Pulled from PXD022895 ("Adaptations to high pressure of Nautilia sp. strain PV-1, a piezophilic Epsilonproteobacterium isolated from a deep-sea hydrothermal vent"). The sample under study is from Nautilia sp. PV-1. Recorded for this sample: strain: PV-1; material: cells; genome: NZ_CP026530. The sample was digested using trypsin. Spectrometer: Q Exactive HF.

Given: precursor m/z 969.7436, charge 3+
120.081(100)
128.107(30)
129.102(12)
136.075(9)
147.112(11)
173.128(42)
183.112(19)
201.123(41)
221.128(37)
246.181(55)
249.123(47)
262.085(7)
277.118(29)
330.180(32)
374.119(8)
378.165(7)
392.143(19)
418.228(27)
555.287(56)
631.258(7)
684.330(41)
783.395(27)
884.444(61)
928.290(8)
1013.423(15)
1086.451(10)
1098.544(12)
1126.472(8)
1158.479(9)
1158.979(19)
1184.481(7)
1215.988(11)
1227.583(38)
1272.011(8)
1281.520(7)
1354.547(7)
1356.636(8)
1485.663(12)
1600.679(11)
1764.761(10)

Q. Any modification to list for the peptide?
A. Yes: oxidation on M10.

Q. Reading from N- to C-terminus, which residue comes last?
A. K (lysine).

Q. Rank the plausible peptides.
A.
#1 VTFEDGSFNM[Oxidation]YDEEEDVTVEHGDVK [99%]

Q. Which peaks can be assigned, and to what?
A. 120.08: imm(F) | 129.10: y(1)-18 | 136.08: imm(Y) | 147.11: y(1) | 173.13: a(2) | 183.11: b(2)-18 | 201.12: b(2) | 221.13: int TF-28 | 246.18: y(2) | 249.12: int TF | 262.09: int NM[Oxidation] | 277.12: int FE | 330.18: b(3)-18 | 374.12: int DEE | 378.17: int TFE | 392.14: int FED | 418.23: y(4) | 555.29: y(5) | 684.33: y(6) | 783.40: y(7) | 884.44: y(8) | 1086.45: y(18)(2+) | 1098.54: y(10) | 1158.48: y(20)(2+) | 1158.98: y(20)(2+) isotope | 1215.99: y(21)(2+) | 1227.58: y(11) | 1272.01: y(22)-17(2+) | 1356.64: y(12) | 1485.66: y(13) | 1600.68: y(14)

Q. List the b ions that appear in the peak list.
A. b2.

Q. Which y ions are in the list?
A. y1, y2, y4, y5, y6, y7, y8, y10, y11, y12, y13, y14, y18, y20 and y21.

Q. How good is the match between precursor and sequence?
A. The error is +0.5 ppm relative to the theoretical m/z of 969.7432.